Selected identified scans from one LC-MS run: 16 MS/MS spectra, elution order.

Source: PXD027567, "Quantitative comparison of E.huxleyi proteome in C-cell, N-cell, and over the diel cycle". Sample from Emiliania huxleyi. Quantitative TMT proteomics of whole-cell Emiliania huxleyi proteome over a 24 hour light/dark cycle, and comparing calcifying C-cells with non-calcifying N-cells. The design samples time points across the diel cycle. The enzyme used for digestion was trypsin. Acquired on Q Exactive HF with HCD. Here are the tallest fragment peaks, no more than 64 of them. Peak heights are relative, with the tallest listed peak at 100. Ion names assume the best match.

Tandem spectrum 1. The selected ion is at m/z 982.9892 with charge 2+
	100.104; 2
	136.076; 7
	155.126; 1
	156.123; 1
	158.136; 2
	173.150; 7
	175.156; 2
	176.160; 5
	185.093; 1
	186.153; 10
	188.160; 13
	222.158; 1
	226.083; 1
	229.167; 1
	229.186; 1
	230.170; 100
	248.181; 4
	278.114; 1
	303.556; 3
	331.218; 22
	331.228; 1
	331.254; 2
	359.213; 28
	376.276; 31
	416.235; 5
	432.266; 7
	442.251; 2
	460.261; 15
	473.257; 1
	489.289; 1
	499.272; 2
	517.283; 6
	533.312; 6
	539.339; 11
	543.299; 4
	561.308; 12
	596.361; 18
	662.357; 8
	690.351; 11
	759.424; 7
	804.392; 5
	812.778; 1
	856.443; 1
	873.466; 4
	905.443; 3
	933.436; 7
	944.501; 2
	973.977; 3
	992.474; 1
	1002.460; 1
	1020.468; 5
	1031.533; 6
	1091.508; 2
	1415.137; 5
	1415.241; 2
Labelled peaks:
376.276	y1
539.339	y2
596.361	y3
759.424	y4
873.466	y5
944.501	y6
1031.533	y7
359.213	b1
460.261	b2
561.308	b3
690.351	b4
804.392	b5
933.436	b6
1020.468	b7
1091.508	b8
856.443	y5-NH3
442.251	b2-H2O
543.299	b3-H2O
1002.460	b7-H2O
331.218	a1
432.266	a2
533.312	a3
662.357	a4
905.443	a6
992.474	a7
973.977	parent-NH3++
278.114	internal NY
136.076	imm Y
230.170	whole tag
Potential peptides:
* [TMT6plex]-ETTENESANYGYK[TMT6plex] at M+1 [0.99]

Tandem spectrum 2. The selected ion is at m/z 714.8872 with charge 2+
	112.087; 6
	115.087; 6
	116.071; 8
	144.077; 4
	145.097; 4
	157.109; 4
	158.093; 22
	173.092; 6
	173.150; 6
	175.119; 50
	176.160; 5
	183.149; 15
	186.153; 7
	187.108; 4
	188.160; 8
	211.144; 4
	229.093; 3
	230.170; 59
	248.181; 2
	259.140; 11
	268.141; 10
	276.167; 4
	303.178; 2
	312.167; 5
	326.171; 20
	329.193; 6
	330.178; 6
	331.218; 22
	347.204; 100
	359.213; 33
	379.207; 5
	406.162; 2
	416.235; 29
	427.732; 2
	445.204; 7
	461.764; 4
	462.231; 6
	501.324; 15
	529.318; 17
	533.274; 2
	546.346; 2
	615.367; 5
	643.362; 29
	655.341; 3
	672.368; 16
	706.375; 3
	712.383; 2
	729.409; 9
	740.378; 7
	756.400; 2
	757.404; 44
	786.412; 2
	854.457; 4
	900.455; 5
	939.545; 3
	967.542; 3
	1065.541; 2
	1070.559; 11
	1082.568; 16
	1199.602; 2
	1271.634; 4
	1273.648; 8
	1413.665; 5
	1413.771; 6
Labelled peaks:
175.119	y1
276.167	y2
347.204	y3
462.231	y4
672.368	y6
786.412	y7
900.455	y8
1070.559	y10
359.213	b1
416.235	b2
529.318	b3
643.362	b4
757.404	b5
854.457	b6
967.542	b7
1082.568	b8
157.109	y1-H2O
158.093	y1-NH3
259.140	y2-NH3
329.193	y3-H2O
330.178	y3-NH3
445.204	y4-NH3
655.341	y6-NH3
740.378	b5-NH3
1065.541	b8-NH3
331.218	a1
501.324	a3
615.367	a4
729.409	a5
939.545	a7
706.375	parent-NH3++
145.097	internal AT-CO
173.092	internal AT
183.149	internal PI-CO
211.144	internal PI
229.093	internal NN
326.171	internal PID
112.087	imm R-NH3
230.170	whole tag
Potential peptides:
* [TMT6plex]-EGLNNPIDATR [0.99]

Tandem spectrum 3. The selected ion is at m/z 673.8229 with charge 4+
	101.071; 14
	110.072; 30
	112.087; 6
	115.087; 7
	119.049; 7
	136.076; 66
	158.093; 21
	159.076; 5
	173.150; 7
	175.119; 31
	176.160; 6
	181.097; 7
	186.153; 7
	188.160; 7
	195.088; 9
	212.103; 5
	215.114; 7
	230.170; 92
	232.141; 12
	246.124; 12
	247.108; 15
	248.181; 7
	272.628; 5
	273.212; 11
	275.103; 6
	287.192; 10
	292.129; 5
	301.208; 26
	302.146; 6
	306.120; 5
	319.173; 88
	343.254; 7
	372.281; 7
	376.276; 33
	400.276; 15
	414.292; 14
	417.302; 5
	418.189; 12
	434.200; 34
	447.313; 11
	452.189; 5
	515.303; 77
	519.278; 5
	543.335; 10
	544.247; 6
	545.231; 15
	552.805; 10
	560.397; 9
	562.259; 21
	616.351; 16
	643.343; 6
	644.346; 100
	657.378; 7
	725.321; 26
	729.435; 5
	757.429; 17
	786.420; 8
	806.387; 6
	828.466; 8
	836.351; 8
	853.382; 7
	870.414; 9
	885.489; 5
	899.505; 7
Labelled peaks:
175.119	y1
232.141	y2
319.173	y3
434.200	y4
562.259	y5
725.321	y6
853.382	y7
287.192	b1
400.276	b2
515.303	b3
644.346	b4
757.429	b5
828.466	b6
885.489	b7
806.387	b14++
870.414	b16++
158.093	y1-NH3
215.114	y2-NH3
302.146	y3-NH3
544.247	y5-H2O
545.231	y5-NH3
272.628	y5-H2O++
836.351	y7-NH3
418.189	y7-H2O++
372.281	a2
616.351	a4
729.435	a5
159.076	internal GT
195.088	internal HG
292.129	internal QY
101.071	imm Q
110.072	imm H
112.087	imm R-NH3
136.076	imm Y
230.170	whole tag
Potential peptides:
* [TMT6plex]-GIDEIAGTC[Carbamidomethyl]AAHGEAGVQYQDSGR at M+1 [0.99]

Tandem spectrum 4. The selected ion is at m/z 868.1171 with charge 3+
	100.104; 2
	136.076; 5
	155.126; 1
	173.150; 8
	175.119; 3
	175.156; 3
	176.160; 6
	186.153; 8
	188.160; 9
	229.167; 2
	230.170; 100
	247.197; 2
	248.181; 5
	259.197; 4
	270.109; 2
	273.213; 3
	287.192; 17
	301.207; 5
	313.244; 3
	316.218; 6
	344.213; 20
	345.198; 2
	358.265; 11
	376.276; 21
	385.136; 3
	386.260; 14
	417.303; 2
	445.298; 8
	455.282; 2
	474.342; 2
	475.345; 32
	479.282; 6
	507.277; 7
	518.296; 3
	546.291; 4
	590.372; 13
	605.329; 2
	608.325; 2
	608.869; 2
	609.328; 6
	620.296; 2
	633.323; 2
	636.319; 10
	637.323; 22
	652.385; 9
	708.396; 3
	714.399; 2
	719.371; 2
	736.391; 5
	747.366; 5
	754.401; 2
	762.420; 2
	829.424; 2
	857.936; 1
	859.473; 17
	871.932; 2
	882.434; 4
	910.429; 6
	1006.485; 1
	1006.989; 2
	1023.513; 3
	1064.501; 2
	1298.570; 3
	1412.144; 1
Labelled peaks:
376.276	y1
475.345	y2
590.372	y3
762.420	y5
859.473	y6
608.869	y7++
652.385	y8++
287.192	b1
386.260	b2
546.291	b3
633.323	b4
747.366	b5
910.429	b6
1023.513	b7
1298.570	b9
871.932	b11++
1006.485	b14++
259.197	a1
358.265	a2
518.296	a3
605.329	a4
719.371	a5
882.434	a6
270.109	internal PGD
385.136	internal PGDD
136.076	imm Y
230.170	whole tag
1006.989	b14++ isotope
Potential peptides:
* [TMT6plex]-GVC[Carbamidomethyl]SNYLC[Carbamidomethyl]DSK[TMT6plex]PGDDVK[TMT6plex] at M+1 [0.99]

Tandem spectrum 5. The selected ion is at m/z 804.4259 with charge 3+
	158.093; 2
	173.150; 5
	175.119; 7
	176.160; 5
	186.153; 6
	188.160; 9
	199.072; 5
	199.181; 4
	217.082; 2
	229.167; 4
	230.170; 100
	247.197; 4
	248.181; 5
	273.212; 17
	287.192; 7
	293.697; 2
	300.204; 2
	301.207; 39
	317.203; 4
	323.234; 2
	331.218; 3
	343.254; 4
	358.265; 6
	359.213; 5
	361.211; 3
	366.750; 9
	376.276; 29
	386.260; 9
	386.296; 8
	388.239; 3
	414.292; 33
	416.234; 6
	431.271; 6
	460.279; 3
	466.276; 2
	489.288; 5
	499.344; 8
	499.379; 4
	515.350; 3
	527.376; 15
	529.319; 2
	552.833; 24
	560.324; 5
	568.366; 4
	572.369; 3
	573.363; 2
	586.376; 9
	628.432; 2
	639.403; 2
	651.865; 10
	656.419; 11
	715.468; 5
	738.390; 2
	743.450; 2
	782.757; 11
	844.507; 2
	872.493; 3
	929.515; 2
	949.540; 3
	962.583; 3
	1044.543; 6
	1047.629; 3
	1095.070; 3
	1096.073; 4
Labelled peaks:
376.276	y1
323.234	y3++
366.750	y4++
431.271	y5++
962.583	y6
552.833	y8++
301.207	b1
414.292	b2
527.376	b3
656.419	b4
743.450	b5
872.493	b6
929.515	b7
1044.543	b8
358.265	y1-H2O
515.350	y2-NH3
628.432	y3-NH3
715.468	y4-NH3
844.507	y5-NH3
273.212	a1
386.296	a2
499.379	a3
782.757	parent-CH4SO+++
199.072	internal ES-H2O
217.082	internal ES
230.170	whole tag
Potential peptides:
* [TMT6plex]-ALIESEGDM[Oxidation]DAATESLRK[TMT6plex] at M+1 [0.99]

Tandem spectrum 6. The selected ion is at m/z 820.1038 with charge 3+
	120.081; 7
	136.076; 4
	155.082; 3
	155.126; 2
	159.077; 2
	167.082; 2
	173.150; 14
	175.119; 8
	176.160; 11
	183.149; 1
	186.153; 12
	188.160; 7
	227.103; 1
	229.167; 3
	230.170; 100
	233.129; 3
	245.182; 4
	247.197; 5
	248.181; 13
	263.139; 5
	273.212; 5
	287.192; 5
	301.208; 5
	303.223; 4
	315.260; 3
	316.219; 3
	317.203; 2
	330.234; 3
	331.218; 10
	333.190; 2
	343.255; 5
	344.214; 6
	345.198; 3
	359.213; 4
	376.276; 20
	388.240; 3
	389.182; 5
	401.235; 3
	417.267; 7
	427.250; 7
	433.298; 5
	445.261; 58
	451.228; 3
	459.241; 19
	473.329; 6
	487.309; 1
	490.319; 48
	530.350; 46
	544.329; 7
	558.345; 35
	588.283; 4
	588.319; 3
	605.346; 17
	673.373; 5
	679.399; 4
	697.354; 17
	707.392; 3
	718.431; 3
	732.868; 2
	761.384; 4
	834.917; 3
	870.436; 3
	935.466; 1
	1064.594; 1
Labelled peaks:
376.276	y1
433.298	y2
490.319	y3
605.346	y4
718.431	y5
1064.594	y9
344.214	b1
459.241	b2
588.283	b3
697.354	b8++
732.868	b9++
761.384	b10++
834.917	b11++
870.436	b12++
588.319	y4-NH3
316.219	a1
544.329	internal K[TMT6plex]GE
120.081	imm F
230.170	whole tag
Potential peptides:
* [TMT6plex]-NDEFK[TMT6plex]GEDAGFAIN[Deamidated]GGK[TMT6plex] at M+1 [0.90]

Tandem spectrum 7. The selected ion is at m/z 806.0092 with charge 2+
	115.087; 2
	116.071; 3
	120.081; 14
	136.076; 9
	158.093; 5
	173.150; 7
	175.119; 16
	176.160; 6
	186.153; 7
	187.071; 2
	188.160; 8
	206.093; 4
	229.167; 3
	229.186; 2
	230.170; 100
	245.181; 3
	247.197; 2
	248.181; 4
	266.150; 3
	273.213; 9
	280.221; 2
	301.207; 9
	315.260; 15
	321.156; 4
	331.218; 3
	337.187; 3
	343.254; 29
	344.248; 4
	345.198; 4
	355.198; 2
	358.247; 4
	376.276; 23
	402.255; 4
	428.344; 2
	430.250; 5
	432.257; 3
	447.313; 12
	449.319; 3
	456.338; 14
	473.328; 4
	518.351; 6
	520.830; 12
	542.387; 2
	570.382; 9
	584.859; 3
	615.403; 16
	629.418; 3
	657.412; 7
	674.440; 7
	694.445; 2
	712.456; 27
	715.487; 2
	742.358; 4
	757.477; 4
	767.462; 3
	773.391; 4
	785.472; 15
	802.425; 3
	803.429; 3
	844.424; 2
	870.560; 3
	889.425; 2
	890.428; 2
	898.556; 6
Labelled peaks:
376.276	y1
447.313	y2
518.351	y3
615.403	y4
712.456	y5
343.254	b1
456.338	b2
570.382	b3
657.412	b4
785.472	b5
898.556	b6
767.462	b5-H2O
315.260	a1
428.344	a2
542.387	a3
629.418	a4
757.477	a5
870.560	a6
266.150	internal PPA
337.187	internal PPAA
230.170	whole tag
Potential peptides:
* [TMT6plex]-LLNSQLPPAAK[TMT6plex] at M+1 [0.99]

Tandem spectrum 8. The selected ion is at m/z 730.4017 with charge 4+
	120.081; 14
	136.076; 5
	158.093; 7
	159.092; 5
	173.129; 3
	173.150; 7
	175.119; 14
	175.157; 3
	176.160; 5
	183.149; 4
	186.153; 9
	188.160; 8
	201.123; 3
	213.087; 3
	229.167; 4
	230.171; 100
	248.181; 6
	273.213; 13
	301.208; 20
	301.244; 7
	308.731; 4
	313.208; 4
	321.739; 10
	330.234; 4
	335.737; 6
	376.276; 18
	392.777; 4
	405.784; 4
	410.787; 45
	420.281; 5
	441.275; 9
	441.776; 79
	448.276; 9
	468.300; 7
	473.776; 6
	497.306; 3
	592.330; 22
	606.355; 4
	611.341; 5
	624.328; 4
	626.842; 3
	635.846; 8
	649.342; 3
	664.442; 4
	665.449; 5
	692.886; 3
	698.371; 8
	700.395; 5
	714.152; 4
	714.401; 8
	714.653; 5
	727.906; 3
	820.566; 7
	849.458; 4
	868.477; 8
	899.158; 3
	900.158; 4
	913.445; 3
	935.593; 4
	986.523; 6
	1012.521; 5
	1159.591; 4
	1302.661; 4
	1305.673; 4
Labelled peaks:
376.276	y1
820.566	y3
410.787	y3++
935.593	y4
468.300	y4++
606.355	y6++
700.395	y8++
986.523	y13++
473.776	b4++
624.328	b6++
714.152	parent-CH4SO++++
120.081	imm F
159.092	imm W
230.171	whole tag
714.401	parent-CH4SO++++ isotope
714.653	parent-CH4SO++++ 2nd isotope
Potential peptides:
* [TMT6plex]-M[Oxidation]K[TMT6plex]PDWDSLASTFEDSK[TMT6plex]K[TMT6plex] at M+1 [0.85]

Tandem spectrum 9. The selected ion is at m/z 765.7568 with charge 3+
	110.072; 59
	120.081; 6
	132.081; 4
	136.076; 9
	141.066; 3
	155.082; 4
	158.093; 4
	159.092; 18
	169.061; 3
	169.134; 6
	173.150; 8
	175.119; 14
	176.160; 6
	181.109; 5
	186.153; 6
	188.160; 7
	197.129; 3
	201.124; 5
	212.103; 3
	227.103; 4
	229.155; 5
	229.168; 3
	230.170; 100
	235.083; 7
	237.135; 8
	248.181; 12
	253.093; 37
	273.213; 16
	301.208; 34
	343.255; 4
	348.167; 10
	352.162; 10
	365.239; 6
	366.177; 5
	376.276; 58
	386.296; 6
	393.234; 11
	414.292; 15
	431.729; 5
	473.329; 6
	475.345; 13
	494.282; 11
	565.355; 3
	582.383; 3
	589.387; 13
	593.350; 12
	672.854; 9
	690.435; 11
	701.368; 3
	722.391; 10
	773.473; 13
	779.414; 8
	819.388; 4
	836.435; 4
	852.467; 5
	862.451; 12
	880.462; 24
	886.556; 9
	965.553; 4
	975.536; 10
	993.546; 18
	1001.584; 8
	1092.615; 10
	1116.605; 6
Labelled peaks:
376.276	y1
475.345	y2
589.387	y3
690.435	y4
393.234	b1
494.282	b2
593.350	b3
722.391	b4
779.414	b5
880.462	b6
993.546	b7
1092.615	b8
672.854	b10++
773.473	y5-CH4SO
886.556	y6-CH4SO
1001.584	y7-CH4SO
862.451	b6-H2O
975.536	b7-H2O
365.239	a1
565.355	a3
852.467	a6
965.553	a7
201.124	internal TV
237.135	internal VH
253.093	internal HD
352.162	internal VHD
366.177	internal HDI
110.072	imm H
136.076	imm Y
230.170	whole tag
Potential peptides:
* [TMT6plex]-YTVEGTLVHDIM[Oxidation]TNVK[TMT6plex] at M+1 [0.99]

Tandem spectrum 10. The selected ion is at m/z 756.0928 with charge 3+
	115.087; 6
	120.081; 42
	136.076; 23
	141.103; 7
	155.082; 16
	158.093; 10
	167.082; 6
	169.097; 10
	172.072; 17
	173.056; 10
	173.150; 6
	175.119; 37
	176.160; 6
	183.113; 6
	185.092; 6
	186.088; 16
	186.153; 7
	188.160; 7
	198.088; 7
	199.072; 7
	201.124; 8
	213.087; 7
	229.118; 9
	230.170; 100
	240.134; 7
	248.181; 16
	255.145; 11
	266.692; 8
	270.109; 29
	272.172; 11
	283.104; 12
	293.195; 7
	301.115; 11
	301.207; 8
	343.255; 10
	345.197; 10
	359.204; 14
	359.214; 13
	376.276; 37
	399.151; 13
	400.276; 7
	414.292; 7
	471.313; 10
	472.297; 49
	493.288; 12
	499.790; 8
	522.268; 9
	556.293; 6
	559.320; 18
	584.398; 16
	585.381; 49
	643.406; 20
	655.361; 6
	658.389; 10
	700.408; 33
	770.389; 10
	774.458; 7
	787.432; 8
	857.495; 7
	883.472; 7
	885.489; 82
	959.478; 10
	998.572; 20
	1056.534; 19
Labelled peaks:
175.119	y1
272.172	y2
359.204	y3
559.320	y5
658.389	y6
787.432	y7
959.478	y9
1056.534	y10
359.214	b1
472.297	b2
585.381	b3
700.408	b4
885.489	b6
998.572	b7
158.093	y1-NH3
255.145	y2-NH3
857.495	a6
270.109	internal PGD
301.115	internal N[Deamidated]GQ
399.151	internal PGDE
230.170	whole tag
Potential peptides:
* [TMT6plex]-ELIN[Deamidated]GQLLVPGDEVTVSPR [0.99]

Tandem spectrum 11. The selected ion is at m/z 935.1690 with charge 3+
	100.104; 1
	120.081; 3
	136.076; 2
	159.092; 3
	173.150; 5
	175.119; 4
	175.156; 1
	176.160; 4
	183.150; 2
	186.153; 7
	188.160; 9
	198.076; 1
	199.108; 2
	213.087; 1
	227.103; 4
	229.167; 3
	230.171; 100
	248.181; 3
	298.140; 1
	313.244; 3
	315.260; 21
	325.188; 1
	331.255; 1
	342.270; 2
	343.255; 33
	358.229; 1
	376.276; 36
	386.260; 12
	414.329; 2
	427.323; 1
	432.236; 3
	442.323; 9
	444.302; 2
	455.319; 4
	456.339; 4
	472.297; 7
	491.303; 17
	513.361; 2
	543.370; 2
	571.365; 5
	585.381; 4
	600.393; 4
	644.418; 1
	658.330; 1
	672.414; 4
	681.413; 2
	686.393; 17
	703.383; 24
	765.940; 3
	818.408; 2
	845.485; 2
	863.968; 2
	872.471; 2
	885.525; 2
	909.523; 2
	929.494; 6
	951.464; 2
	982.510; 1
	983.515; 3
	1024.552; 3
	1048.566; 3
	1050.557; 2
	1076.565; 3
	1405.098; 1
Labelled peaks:
376.276	y1
491.303	y2
703.383	y4
818.408	y5
863.968	y11++
343.255	b1
442.323	b2
571.365	b3
686.393	b4
872.471	b5
929.494	b6
1076.565	b7
765.940	b9++
1050.557	b14++
315.260	a1
414.329	a2
543.370	a3
1048.566	a7
199.108	internal PE-CO
213.087	internal DP
227.103	internal PE
427.323	internal PK[TMT6plex]-CO
455.319	internal PK[TMT6plex]
681.413	internal PK[TMT6plex]PE
909.523	internal PK[TMT6plex]PEID
120.081	imm F
159.092	imm W
230.171	whole tag
Potential peptides:
* [TMT6plex]-IVEDWGFPK[TMT6plex]PEIDDPDDK[TMT6plex] at M+1 [0.99]

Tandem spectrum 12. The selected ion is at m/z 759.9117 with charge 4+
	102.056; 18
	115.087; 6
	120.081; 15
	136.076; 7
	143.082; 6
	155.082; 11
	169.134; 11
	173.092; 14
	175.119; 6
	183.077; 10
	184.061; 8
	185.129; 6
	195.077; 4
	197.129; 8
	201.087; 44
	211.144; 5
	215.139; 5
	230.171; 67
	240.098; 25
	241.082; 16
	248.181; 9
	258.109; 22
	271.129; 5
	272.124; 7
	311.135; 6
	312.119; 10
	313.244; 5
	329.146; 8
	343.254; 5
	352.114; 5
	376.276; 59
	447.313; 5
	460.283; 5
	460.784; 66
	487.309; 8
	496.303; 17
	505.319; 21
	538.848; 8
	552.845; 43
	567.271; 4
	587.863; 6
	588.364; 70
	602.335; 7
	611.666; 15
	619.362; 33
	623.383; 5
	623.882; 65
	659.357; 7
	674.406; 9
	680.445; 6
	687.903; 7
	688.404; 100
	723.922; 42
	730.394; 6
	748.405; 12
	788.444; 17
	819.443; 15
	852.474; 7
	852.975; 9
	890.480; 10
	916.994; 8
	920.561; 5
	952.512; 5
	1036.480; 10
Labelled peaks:
376.276	y1
505.319	y2
619.362	y3
748.405	y4
819.443	y5
890.480	y6
920.561	b4
460.784	b4++
496.303	b5++
552.845	b6++
588.364	b7++
623.882	b8++
688.404	b9++
723.922	b10++
788.444	b11++
852.474	b12++
916.994	b13++
952.512	b14++
487.309	y2-H2O
730.394	y4-H2O
115.087	internal AA-CO
143.082	internal AA
173.092	internal AE-CO
183.077	internal AE-H2O
185.129	internal AL
201.087	internal AE
240.098	internal EQ-H2O
258.109	internal EQ
272.124	internal AAE
311.135	internal AEQ-H2O
329.146	internal AEQ
102.056	imm E
120.081	imm F
230.171	whole tag
852.975	b12++ isotope
Potential peptides:
* [TMT6plex]-FK[TMT6plex]ADALAAEAEQEAEIAAENEK[TMT6plex] at M+1 [0.99]

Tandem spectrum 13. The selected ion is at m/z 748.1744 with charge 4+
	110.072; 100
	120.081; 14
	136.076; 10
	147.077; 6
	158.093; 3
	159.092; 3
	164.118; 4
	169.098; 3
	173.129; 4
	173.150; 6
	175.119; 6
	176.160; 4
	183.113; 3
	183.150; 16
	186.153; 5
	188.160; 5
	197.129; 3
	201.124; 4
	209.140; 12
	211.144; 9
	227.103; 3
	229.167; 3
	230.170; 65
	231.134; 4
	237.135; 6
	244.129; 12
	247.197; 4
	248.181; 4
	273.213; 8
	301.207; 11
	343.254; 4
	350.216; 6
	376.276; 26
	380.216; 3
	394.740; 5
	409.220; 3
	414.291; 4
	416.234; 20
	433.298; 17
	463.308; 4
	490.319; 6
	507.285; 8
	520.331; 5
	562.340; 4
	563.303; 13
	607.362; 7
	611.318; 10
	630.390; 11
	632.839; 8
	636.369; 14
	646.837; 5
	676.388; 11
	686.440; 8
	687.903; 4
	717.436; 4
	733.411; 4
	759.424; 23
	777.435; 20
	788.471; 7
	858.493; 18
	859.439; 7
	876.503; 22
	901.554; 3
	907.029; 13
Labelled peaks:
376.276	y1
490.319	y2
858.493	y18+++
301.207	b1
416.234	b2
563.303	b3
676.388	b4
777.435	b5
876.503	b6
507.285	b7++
686.440	y4-CH4SO
733.411	y4-NH3
759.424	b5-H2O
273.213	a1
173.129	internal TV-CO
183.113	internal TV-H2O
183.150	internal PL-CO
197.129	internal VP
201.124	internal TV
209.140	internal VH-CO
211.144	internal PL
237.135	internal VH
110.072	imm H
120.081	imm F
230.170	whole tag
Potential peptides:
* [TMT6plex]-ADFLTVHVPLLDDTK[TMT6plex]DM[Oxidation]INK[TMT6plex] at M+1 [0.90]

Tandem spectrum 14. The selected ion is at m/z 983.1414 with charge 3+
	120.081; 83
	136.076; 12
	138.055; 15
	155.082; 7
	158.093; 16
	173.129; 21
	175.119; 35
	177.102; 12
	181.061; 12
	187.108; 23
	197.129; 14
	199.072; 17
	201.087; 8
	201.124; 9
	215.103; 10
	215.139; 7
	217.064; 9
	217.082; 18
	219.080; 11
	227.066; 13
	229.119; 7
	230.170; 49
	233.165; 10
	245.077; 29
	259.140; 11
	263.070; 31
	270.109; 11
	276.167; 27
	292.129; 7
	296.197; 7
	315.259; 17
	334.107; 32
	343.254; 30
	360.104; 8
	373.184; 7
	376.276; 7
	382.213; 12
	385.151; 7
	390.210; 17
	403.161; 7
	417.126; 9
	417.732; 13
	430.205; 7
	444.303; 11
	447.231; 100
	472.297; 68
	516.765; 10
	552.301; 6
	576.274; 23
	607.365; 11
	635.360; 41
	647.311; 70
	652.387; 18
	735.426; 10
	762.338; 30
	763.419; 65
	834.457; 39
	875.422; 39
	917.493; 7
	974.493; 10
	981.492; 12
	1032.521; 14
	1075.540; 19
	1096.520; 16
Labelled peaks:
175.119	y1
276.167	y2
390.210	y3
447.231	y4
576.274	y5
647.311	y6
762.338	y7
875.422	y8
974.493	y9
1075.540	y10
343.254	b1
472.297	b2
635.360	b3
763.419	b4
834.457	b5
981.492	b6
1096.520	b7
158.093	y1-NH3
259.140	y2-NH3
373.184	y3-NH3
430.205	y4-NH3
917.493	b6-CH4SO
1032.521	b7-CH4SO
315.259	a1
444.303	a2
607.365	a3
735.426	a4
173.129	internal TV-CO
187.108	internal DV-CO
197.129	internal IT-H2O
201.087	internal AE
201.124	internal TV
215.103	internal DV
215.139	internal IT
217.082	internal DE-CO
219.080	internal AM[Oxidation]
227.066	internal DE-H2O
229.119	internal LD
245.077	internal DE
263.070	internal M[Oxidation]D
292.129	internal YQ
334.107	internal AM[Oxidation]D
360.104	internal DED
417.126	internal DEDG
120.081	imm F
136.076	imm Y
230.170	whole tag
Potential peptides:
* [TMT6plex]-IEYQAM[Oxidation]DVDEDGFITVLDAEGNTR at M+1 [0.99]

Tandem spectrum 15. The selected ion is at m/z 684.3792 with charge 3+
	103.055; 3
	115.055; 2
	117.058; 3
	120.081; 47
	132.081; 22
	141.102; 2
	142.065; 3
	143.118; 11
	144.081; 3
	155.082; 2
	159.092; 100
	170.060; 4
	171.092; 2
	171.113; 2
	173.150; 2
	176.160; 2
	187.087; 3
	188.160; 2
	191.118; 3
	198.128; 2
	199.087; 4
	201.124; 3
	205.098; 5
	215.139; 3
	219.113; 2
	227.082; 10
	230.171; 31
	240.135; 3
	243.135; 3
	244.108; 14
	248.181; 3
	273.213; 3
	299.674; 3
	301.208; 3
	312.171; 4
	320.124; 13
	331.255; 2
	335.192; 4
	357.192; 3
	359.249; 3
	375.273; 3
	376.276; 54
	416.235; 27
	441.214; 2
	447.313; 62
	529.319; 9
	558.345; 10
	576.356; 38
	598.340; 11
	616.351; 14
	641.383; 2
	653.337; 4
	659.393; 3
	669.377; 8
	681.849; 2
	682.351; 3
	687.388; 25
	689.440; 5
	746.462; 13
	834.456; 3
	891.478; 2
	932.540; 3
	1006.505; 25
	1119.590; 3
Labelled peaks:
376.276	y1
447.313	y2
576.356	y3
689.440	y4
746.462	y5
932.540	y6
301.208	b1
416.235	b2
529.319	b3
616.351	b4
687.388	b5
834.456	b6
891.478	b7
1006.505	b8
1119.590	b9
359.249	y1-NH3
558.345	y3-H2O
598.340	b4-H2O
669.377	b5-H2O
273.213	a1
659.393	a5
143.118	internal GI-CO
171.113	internal GI
191.118	internal AF-CO
201.124	internal IS
205.098	internal FG
215.139	internal IE-CO
219.113	internal AF
243.135	internal IE
244.108	internal WG
320.124	internal FGD
357.192	internal IWG
120.081	imm F
159.092	imm W
230.171	whole tag
Potential peptides:
* [TMT6plex]-ADISAFGDIWGIEAK[TMT6plex] [0.99]

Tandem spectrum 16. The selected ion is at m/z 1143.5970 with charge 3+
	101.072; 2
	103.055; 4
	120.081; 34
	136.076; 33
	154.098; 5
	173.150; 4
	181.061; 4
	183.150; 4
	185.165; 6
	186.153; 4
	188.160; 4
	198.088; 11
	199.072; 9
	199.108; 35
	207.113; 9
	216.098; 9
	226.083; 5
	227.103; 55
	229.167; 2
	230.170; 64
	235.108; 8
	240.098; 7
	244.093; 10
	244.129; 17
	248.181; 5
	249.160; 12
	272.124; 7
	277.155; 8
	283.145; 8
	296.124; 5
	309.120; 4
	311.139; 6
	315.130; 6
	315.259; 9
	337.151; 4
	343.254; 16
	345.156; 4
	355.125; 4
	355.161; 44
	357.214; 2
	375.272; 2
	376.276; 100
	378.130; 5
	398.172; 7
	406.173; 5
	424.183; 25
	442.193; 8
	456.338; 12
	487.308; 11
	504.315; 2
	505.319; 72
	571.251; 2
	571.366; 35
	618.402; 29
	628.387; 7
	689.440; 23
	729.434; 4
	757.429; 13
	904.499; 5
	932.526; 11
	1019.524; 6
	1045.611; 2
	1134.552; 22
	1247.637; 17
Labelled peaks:
376.276	y1
505.319	y2
618.402	y3
689.440	y4
932.526	y6
1045.611	y7
343.254	b1
456.338	b2
571.366	b3
628.387	b4
757.429	b5
904.499	b6
1019.524	b7
1134.552	b8
1247.637	b9
487.308	y2-H2O
315.259	a1
729.434	a5
198.088	internal QS-H2O
199.108	internal PE-CO
207.113	internal SF-CO
216.098	internal QS
226.083	internal NE-H2O
227.103	internal PE
235.108	internal SF
244.093	internal NE
249.160	internal YL-CO
272.124	internal VGD
277.155	internal YL
283.145	internal FY-CO
311.139	internal FY
315.130	internal NEA
337.151	internal PEQ-H2O
355.161	internal PEQ
378.130	internal FDD
398.172	internal SFY
442.193	internal PEQS
101.072	imm Q
120.081	imm F
136.076	imm Y
230.170	whole tag
Potential peptides:
* [TMT6plex]-LLDGEFDDLPEQSFYLVGDINEAIEK[TMT6plex] at M+1 [0.99]